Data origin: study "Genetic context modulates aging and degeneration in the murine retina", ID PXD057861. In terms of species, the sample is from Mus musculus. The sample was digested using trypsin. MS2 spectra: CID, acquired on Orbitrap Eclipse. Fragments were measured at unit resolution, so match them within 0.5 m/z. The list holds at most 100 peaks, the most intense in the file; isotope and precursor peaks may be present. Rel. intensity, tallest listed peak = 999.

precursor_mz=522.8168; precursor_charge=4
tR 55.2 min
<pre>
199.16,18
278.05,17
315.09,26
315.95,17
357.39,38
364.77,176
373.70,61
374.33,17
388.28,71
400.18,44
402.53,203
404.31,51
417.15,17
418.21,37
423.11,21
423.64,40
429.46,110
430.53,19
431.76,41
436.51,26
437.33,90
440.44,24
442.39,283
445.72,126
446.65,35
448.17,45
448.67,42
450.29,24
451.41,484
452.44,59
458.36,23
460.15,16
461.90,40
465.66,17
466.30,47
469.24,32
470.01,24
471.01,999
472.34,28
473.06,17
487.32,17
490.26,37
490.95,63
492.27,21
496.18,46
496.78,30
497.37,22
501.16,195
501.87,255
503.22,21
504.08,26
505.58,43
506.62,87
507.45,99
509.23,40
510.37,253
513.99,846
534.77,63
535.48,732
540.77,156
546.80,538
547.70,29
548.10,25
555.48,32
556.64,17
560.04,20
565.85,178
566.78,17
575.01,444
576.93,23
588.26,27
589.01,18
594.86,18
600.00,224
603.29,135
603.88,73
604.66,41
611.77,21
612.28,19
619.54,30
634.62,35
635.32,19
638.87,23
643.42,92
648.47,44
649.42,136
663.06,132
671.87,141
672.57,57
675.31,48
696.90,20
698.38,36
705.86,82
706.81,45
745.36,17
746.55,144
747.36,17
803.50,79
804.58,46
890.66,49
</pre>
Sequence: [TMTpro]-VLGTAGSEEGK[TMTpro]K[TMTpro]
Estimated probability: 99%
PTMs: a TMTpro tag on the N-terminus, a TMTpro tag on K11 and a TMTpro tag on K12
Formula: C73[13C]21H161N17[15N]6O28
Explained intensity: 52%
Source protein: Quinone oxidoreductase (Cryz, P47199)
Order taken from the database: L2-T4
Annotation: 451.41 = y1 | 471.01 = y3^2 | 535.48 = y4^2 | 600.00 = y5^2 | 643.42 = y6^2 | 429.46 = y6^3 | 671.87 = y7^2 | 404.31 = b1 | 675.31 = b4 | 746.55 = b5 | 803.50 = b6 | 402.53 = b6^2 | 890.66 = b7 | 445.72 = b7^2 | 510.37 = b8^2 | 575.01 = b9^2 | 603.29 = b10^2 | 663.06 = y7-18^2 | 565.85 = b9-18^2 | 442.39 = y2^2 or y7-18^3 | 452.44 = y1+i | 747.36 = b5+i | 804.58 = b6+i